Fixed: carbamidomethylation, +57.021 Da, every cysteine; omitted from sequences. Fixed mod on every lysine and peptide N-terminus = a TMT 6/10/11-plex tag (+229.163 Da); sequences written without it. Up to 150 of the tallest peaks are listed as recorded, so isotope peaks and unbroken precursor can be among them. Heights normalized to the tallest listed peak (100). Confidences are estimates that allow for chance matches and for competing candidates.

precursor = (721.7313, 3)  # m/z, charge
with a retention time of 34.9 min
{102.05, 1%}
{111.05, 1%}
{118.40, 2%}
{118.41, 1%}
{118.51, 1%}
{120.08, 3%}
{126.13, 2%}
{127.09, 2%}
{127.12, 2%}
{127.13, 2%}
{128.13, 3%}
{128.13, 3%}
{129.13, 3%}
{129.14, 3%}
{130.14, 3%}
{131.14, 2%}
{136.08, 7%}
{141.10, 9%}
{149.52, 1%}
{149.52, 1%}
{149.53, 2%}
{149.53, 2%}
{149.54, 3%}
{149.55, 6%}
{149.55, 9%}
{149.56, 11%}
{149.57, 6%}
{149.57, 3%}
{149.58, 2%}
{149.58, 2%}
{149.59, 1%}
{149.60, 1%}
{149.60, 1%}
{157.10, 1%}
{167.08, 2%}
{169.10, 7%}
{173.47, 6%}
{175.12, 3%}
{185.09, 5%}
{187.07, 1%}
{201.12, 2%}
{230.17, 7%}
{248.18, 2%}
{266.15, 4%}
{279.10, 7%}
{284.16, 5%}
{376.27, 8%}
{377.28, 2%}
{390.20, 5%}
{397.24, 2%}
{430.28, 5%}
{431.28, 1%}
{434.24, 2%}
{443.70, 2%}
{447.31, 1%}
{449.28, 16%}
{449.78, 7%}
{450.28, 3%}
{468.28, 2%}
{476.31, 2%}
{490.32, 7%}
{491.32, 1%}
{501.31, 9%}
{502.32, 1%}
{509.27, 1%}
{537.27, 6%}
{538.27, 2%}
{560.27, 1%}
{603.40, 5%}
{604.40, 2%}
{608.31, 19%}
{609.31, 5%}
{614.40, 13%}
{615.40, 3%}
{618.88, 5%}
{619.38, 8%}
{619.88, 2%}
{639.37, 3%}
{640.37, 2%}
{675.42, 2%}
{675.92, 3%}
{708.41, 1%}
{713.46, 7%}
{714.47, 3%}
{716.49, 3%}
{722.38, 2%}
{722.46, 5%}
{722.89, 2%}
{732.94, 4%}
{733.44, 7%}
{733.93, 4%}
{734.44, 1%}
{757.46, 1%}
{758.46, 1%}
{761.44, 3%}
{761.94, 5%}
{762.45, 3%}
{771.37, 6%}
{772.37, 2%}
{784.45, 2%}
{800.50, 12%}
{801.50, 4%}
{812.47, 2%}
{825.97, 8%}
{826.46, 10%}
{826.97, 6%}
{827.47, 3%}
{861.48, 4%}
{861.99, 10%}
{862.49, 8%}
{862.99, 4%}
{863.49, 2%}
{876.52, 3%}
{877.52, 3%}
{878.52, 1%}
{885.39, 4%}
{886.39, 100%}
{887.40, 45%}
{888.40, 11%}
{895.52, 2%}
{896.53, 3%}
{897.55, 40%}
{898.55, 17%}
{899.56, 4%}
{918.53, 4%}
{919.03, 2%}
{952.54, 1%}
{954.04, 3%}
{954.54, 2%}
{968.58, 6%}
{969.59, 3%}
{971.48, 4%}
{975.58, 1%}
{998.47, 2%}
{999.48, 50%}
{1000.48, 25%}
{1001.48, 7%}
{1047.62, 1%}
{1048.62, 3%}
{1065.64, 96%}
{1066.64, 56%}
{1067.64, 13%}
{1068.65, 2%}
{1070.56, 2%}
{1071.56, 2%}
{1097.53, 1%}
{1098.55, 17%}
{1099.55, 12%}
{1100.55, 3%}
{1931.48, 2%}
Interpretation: CFAYDLVPAPSVLAAALR (very strong)
Formula: C97[13C]4H160N23[15N]O26S; Calculated mass: 2162.1761 Da; Bond coverage: 15 of 17; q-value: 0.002; From protein: Cytochrome c oxidase subunit 6, mitochondrial (CTHT_0028390, G0S7J7); Protein's organism: Chaetomium thermophilum; Precursor neutral mass: 2162.172 Da; Peptide ends: one end was not made by the enzyme
Interpreted peaks: b5 886.39, y11 1065.64, y11 isotope 1066.64, b6 999.48, b5 isotope 887.40, y9 897.55, b6 isotope 1000.48, b3 608.31, b7 1098.55, y9 isotope 898.55, y9 2+ 449.28, y11 2nd isotope 1067.64, y6 614.40, b7 isotope 1099.55, y8 800.50, b5 2nd isotope 888.40, y5 501.31, int(PA-CO) 141.10, whole tag 230.17, b6 2nd isotope 1001.48, y9 2+ isotope 449.78, y7 713.46, immonium Y 136.08, int(PA) 169.10, int(YD) 279.10, b4 771.37, y10 968.58, b2 537.27, b3 isotope 609.31, y4 430.28, int(PS) 185.09, b1 390.20, int(PSV) 284.16, y8 isotope 801.50, int(PAP) 266.15, y9 2nd isotope 899.56, a6 971.48, immonium F 120.08, reporter 129.14, y6 isotope 615.40, reporter 128.13, y1 175.12, reporter 130.14, b7 2nd isotope 1100.55, y10 isotope 969.59, reporter 129.13, y7 isotope 714.47, y9 2+ 2nd isotope 450.28, reporter 128.13, y11-NH3 1048.62, a7 isotope 1071.56, y11 3rd isotope 1068.65, reporter 131.14, a7 1070.56, reporter 127.13, reporter 126.13, int(PS-H2O) 167.08, int(PSVL) 397.24, reporter 127.12, b4 isotope 772.37, int(PSVLA) 468.28, b2 isotope 538.27, a2 509.27, int(PS-CO) 157.10, y5 isotope 502.32, y4 isotope 431.28, y11-H2O 1047.62

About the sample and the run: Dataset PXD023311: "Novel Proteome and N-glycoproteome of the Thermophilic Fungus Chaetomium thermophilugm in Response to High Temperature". This one is from Thermochaetoides thermophila. Sample details: strain: CGMCC 3.17990; material: mycelium; medium: CCM medium; time: 3 days growth; temperature: 30, 50 and 55 °C mixed in one TMT set; fraction: 10. The protease here was trypsin. These are HCD spectra acquired on Q Exactive Plus.